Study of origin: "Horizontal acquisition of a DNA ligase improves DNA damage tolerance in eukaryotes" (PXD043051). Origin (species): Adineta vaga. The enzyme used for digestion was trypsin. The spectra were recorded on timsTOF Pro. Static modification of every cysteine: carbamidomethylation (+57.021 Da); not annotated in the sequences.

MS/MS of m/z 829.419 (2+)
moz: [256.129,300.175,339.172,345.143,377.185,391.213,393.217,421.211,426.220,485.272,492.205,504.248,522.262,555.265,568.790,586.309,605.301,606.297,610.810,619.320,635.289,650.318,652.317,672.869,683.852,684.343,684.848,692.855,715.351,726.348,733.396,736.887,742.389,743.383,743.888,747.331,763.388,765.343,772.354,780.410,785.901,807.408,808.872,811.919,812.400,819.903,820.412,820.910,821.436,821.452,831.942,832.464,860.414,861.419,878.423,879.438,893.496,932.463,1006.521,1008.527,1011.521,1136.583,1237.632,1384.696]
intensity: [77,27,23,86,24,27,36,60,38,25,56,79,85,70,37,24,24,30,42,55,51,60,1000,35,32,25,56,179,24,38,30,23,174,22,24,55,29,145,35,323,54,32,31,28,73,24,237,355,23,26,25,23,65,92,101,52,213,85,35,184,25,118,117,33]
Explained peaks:
256.129  b3-H2O
345.143  TQD internal
377.185  FTQ internal
393.217  a4
421.211  b4
426.220  y3
485.272  QDLK internal
504.248  b5-H2O
522.262  b5
555.265  y4
568.790  y9++
610.810  y10-NH3++
619.320  y10++
635.289  y5-NH3
650.318  b6
652.317  y5
683.852  y11-H2O++
684.343  y11-NH3++
692.855  y11++
742.389  y12++
747.331  b7-H2O
763.388  y6-NH3
765.343  b7
780.410  y6
785.901  y13++
820.412  prec-H2O++
820.910  prec-NH3++
860.414  b8-H2O
878.423  b8
893.496  y7
1006.521  b9
1008.527  y8
1136.583  y9
1237.632  y10
1384.696  y11
Candidate sequences:
  SSVFTQDLKPENHR, high
Chemical formula: C71H112N22O24 | Calculated monoisotopic mass: 1656.8220 Da | Share of listed intensity explained: 81% | Measured neutral mass: 1656.823 Da | Specificity: one end was not made by the enzyme | Residues whose order the peaks leave open: N12-R14